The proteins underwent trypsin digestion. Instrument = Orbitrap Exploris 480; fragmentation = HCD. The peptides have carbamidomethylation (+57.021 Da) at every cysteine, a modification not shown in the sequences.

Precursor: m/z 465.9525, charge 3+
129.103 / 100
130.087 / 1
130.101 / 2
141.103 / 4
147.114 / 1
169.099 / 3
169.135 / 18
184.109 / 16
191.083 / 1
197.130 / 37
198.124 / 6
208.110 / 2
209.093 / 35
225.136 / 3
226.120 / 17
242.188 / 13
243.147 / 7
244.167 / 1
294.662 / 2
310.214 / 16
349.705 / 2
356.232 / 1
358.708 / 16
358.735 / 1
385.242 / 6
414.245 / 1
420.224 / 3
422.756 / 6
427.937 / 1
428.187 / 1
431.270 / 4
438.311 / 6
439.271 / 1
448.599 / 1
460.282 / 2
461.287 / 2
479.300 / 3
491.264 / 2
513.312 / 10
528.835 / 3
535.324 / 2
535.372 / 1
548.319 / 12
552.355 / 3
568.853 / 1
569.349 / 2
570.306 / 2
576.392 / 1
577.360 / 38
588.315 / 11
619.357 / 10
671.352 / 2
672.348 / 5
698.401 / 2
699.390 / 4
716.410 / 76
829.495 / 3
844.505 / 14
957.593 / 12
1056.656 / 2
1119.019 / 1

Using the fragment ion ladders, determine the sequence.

In neutral form, the 3+ precursor at m/z 465.9525 has a mass of 1394.836 Da.

y fragments, read from the C-terminus, starting with one water and one proton (19.018):
y1 147.114: +128.096 = K
y? 461.287: +314.173 = a gap consistent with K + W
y? 548.319: +87.032 = S
y? 619.357: +71.038 = A
y? 716.410: +97.053 = P
y? 844.505: +128.095 = K
y? 957.593: +113.088 = L/I
y? 1056.656: +99.063 = V
The gap from the last y ion to the whole peptide (MH+) is 339.19, which corresponds to an unassigned stretch

From the N-terminus, the b series, with one proton (1.007) as its origin:
b2 243.147: +242.140 = a gap consistent with E + L/I, or K + N
b4 439.271: +196.124 = a gap consistent with P + V
b5 552.355: +113.084 = L/I

Between the cleavages of b 243.147 and y 1056.656, by the precursor mass: 97.05 = P

From these steps alone: {242.140}PVLKPAS{314.173}K. Any L could be I.

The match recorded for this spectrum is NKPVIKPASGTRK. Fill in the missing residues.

- NK: calculated 242.138, observed 242.140
- GTR: calculated 314.170, observed 314.173
Peptide mass: 1394.836 Da (calculated).

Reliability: confident
Annotated peaks: y1-H2O (129.103), y1-NH3 (130.087), internal PA-CO (141.103), y1 (147.114), internal PA (169.099), internal PV-CO (169.135), internal PV (197.130), b2-H2O (225.136), b2-NH3 (226.120), internal IK (242.188), b2 (243.147), internal PVI (310.214), y7-H2O++ (349.705), y7++ (358.708), y11+++ (385.242), y8-NH3++ (414.245), y8++ (422.756), internal KPVI (438.311), b4 (439.271), precursor-NH3+++ (460.282), y4 (461.287), y9++ (479.300), y10++ (528.835), b5-NH3 (535.324), y5 (548.319), b5 (552.355), y11-NH3++ (568.853), internal PASGTR (570.306), y11++ (577.360), y6 (619.357), y7-H2O (698.401), y7-NH3 (699.390), y7 (716.410), y8 (844.505), y9 (957.593), y10 (1056.656)